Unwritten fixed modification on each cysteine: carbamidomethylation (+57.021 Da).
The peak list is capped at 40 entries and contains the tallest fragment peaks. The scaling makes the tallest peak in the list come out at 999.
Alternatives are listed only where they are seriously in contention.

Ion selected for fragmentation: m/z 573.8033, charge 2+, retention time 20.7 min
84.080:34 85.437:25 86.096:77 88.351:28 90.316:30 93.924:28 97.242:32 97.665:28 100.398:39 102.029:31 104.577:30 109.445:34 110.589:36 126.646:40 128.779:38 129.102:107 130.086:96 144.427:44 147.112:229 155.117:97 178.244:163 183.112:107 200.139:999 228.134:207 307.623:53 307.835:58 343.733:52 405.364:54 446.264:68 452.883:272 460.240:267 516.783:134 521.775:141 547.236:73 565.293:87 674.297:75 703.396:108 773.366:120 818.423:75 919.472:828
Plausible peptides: {"NITDKEEAVK": "99%"}
Formula: C48H83N13O19
Mass error: -0.7 ppm
Intensity explained: 66%
Backbone bonds with an ion: 6 of 9
Protein: Small ribosomal subunit protein bS20 (rpsT, A0A0H5AZB0)
Residues: 37-46
Organism: Prevotella intermedia
Precursor neutral mass: 1145.592 Da
Explained peaks:
84.080 34 immonium K-NH3
85.437 25 unknown
86.096 77 immonium L/I
88.351 28 unknown
90.316 30 unknown
93.924 28 unknown
97.242 32 unknown
97.665 28 unknown
100.398 39 unknown
102.029 31 unknown
104.577 30 unknown
109.445 34 unknown
110.589 36 unknown
126.646 40 unknown
128.779 38 unknown
129.102 107 y(1)-H2O
130.086 96 y(1)-NH3
144.427 44 unknown
147.112 229 y(1)
155.117 97 unknown
178.244 163 unknown
183.112 107 unknown
200.139 999 a(2)
228.134 207 b(2)
307.623 53 unknown
307.835 58 unknown
343.733 52 unknown
405.364 54 unknown
446.264 68 y(4)
452.883 272 unknown
460.240 267 y(8)++
516.783 134 y(9)++
521.775 141 unknown
547.236 73 unknown
565.293 87 precursor-NH3++
674.297 75 unknown
703.396 108 y(6)
773.366 120 unknown
818.423 75 y(7)
919.472 828 y(8)

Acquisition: Organism(s): Prevotella intermedia ATCC 25611 = DSM 20706. Experimental condition: strain: ATCC 25611; medium: brain-heart infusion and tryptic soy broth with hemin, vitamin K and cysteine; time: 24 h growth. Digestion protease: trypsin. Acquired on Orbitrap Fusion Lumos.